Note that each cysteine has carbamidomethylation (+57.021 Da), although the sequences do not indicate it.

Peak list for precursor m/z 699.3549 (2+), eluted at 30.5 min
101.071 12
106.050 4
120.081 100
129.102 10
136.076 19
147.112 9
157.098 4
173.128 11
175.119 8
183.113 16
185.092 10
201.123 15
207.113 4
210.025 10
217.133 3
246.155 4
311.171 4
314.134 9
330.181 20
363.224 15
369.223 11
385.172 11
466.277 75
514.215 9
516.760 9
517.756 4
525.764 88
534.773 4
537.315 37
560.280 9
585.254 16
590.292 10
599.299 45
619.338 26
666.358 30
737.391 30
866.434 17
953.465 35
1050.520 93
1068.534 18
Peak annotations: 175.119 y1 +R, 369.223 y3 +PP, 466.277 y4 +P, 537.315 y5 +A, 666.358 y6 +E, 737.391 y7 +A, 866.434 y8 +E, 953.465 y9 +S, 1050.520 y10 +P, 525.764 y10^2+, 599.299 y11^2+ +F, 201.123 b2 +LS, 516.760 y10-H2O^2+, 590.292 y11-H2O^2+, 183.113 b2-H2O, 330.181 b3-H2O, 173.128 a2, 157.098 int. PS-CO, 185.092 int. PS, 314.134 int. PSE, 385.172 int. PSEA, 514.215 int. PSEAE, 585.254 int. PSEAEA, 120.081 imm. F
Candidate: LSFPSEAEAPPPR (almost certain)
Calculated mass: 1396.6987 Da; Mass error: -2.5 ppm; Backbone bonds with an ion: 10 of 12; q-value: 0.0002; Protein: High molecularmass nuclear antigen, putative (BN1205_025250, B9Q5E6); Position in protein: 129-141; Protein's organism: Toxoplasma gondii; Residues the ladder does not order: L1-S2

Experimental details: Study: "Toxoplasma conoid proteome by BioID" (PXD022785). Organism(s): Toxoplasma gondii RH. The sample: strain: RH Δku80 TATi; material: tachyzoites; treatment: biotin; dose: 150 µM; time: 24 h; medium: ED1 medium in human foreskin fibroblasts; extract: streptavidin pulldown. The protease here was trypsin. These spectra were measured on Q Exactive.